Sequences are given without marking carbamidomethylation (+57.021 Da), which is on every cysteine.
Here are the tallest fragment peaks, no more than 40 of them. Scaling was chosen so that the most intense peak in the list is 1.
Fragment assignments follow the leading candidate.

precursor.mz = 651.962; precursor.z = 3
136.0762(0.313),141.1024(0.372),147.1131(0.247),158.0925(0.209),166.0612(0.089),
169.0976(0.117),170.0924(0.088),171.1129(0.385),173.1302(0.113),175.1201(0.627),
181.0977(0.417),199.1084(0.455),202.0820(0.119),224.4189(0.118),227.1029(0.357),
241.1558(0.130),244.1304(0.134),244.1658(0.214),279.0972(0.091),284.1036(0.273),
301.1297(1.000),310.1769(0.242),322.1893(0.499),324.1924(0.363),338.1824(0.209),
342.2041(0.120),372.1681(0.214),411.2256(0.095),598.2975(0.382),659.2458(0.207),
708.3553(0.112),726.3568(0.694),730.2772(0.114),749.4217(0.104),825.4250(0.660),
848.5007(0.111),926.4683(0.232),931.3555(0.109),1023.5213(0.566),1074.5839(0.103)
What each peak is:
b2: 301.1297
y5: 726.3568
y6: 825.4250
y1: 175.1201
y8: 1023.5213
y2: 322.1893
int. PT: 199.1084
int. PT-H2O: 181.0977
int. PT-CO: 171.1129
y4: 598.2975
imm. Y: 136.0762
y7: 926.4683
b3: 372.1681
y1-NH3: 158.0925
b6: 659.2458
int. SN: 202.0820
b7: 730.2772
y5-H2O: 708.3553
b9: 931.3555
Call: YHAN[+0.9840]GDASNPTVQFEFR
How sure: 0.95
Modifications: deamidation on N4 | Elemental formula: C86H120N24O29 | Calculated mass: 1952.8653 Da | Matched intensity: 66% | Protein: Major facilitator superfamily (MFS) profile domain-containing protein (SMACR_08038, A0A8S8ZRH2) | Residues: 244-260 | Organism: Sordaria macrospora

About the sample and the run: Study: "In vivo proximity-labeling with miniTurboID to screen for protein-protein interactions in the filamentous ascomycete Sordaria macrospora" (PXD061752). The origin of the sample is Sordaria macrospora. Experimental condition: material: mycelium, biotin affinity-enriched proteins; medium: Biomalt maize medium. Peptides were generated by digestion with trypsin. Mass spectrometer: Q Exactive HF. Note that fragments of known charge are reported as if singly charged.